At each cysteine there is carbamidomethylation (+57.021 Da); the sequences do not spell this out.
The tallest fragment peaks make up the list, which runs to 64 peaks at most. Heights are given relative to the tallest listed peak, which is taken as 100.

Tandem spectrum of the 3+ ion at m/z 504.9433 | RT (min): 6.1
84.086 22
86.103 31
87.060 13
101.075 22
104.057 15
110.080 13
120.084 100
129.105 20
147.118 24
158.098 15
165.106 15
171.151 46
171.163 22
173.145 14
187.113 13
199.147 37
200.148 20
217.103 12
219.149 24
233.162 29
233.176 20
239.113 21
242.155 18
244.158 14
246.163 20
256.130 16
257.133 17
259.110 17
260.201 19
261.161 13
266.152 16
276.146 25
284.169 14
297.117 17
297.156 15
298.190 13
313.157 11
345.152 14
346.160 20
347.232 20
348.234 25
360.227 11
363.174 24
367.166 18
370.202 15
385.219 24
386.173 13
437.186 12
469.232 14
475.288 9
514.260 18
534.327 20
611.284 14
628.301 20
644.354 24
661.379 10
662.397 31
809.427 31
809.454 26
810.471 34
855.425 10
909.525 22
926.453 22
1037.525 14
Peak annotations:
147.118 y1+
284.169 y2+
385.219 y3+
514.260 y4+
628.301 y5+
855.425 y7+
926.453 y8+
199.147 b2+
611.284 y5-NH3+
1037.525 y9-NH3+
171.151 a2+
Peptide call: VVFIQANLNETHK
Match confidence: 0.99
Lower-ranked matches: none
Error: -1.0 ppm | Share of listed intensity explained: 19% | Backbone bonds with an ion: 8 of 12 | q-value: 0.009 | Precursor neutral mass: 1511.808 Da | Residues whose order the peaks leave open: F3-Q5, N7-L8

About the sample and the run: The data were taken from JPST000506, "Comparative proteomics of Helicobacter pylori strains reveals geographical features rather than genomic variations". The sample: organism: Helicobacter pylori. The proteins were cleaved with trypsin.